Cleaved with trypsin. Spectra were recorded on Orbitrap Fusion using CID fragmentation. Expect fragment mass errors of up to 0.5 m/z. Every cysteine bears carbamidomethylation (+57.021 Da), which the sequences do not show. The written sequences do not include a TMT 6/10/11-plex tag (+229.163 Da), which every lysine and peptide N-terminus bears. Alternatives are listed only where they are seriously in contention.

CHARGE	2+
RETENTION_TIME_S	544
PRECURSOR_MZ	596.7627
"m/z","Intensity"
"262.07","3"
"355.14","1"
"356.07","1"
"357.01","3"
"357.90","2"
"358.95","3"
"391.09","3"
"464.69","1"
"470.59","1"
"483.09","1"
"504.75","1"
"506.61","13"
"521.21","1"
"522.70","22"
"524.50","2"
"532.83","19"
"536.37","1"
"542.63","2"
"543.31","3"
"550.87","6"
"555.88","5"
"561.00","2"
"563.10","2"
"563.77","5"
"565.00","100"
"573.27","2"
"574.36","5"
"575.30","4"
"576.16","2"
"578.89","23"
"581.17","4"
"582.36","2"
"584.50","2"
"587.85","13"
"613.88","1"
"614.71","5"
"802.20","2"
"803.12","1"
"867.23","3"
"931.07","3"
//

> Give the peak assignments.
{"y(2)+ +SR": 262.07, "y(3)+ +E": 391.09, "b(4)+": 802.20, "prec-H2O++": 587.85}

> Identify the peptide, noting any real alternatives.
- M[Oxidation]YM[Oxidation]DESR	0.95

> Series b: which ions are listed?
b4.

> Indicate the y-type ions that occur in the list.
y2 and y3.

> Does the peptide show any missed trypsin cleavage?
It has none.